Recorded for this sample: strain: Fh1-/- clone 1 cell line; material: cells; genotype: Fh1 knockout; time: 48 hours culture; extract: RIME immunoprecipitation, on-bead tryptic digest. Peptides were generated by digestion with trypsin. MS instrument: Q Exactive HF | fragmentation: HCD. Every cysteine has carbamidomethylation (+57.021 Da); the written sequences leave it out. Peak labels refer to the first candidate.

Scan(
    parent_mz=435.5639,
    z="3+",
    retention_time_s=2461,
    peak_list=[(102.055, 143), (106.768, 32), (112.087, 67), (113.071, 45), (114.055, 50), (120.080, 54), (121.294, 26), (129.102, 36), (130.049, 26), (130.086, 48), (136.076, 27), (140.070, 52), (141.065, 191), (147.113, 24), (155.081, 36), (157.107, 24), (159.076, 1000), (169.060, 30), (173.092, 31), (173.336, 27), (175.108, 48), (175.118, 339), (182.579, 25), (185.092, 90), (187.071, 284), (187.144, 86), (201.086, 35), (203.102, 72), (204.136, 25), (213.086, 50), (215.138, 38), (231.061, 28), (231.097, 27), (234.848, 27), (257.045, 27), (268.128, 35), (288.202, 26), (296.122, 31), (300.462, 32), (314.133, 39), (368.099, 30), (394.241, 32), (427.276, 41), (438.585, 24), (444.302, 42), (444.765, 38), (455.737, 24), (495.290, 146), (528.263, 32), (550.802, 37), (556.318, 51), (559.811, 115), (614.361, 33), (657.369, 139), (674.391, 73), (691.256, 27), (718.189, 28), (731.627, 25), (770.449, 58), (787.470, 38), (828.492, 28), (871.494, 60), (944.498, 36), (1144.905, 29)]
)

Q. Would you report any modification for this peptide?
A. Modifications to report: none.

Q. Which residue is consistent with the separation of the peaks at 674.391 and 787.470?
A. The gap is 113.079, which matches leucine or isoleucine (L/I), residue mass 113.084.

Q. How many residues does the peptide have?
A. The peptide is 11 residues long.

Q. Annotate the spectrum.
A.
m/z 175.118: y1 +R
m/z 444.302: y3 +LR
m/z 674.391: y5 +TE
m/z 787.470: y6 +L
m/z 394.241: y6++
m/z 444.765: y7++ +T
m/z 495.290: y8++ +T
m/z 559.811: y9++ +E
m/z 187.071: b2 +DA
m/z 157.107: y1-H2O
m/z 427.276: y3-NH3
m/z 556.318: y4-NH3
m/z 657.369: y5-NH3
m/z 770.449: y6-NH3
m/z 871.494: y7-NH3
m/z 550.802: y9-H2O++
m/z 169.060: b2-H2O
m/z 159.076: a2
m/z 173.092: internal-AE-CO
m/z 175.108: internal-TT-CO
m/z 185.092: internal-TT-H2O
m/z 187.144: internal-TL-CO
m/z 201.086: internal-AE
m/z 203.102: internal-TT
m/z 213.086: internal-ET-H2O
m/z 215.138: internal-TL
m/z 231.097: internal-ET
m/z 102.055: immonium E
m/z 112.087: immonium R-NH3

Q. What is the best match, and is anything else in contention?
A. DAETTLTELRR (prob. 99%)

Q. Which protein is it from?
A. Keratin, type I cytoskeletal 18 (Krt18, P05784), residues 284 to 294.